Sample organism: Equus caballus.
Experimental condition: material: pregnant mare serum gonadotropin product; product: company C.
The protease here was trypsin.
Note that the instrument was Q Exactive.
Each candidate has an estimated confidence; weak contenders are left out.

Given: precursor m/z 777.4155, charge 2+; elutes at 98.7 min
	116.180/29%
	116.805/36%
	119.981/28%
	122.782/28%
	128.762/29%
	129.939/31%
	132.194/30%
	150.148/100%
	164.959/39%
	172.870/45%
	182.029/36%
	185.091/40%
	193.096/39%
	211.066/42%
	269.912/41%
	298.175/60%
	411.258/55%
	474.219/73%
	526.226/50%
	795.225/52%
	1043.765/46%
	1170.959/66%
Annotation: y4+ 474.219; b2+ 185.091; b3+ 298.175; b4+ 411.258
Top hit: PSIILFVYFPDDK
Certainty: 70%
Neutral mass: 1552.816 Da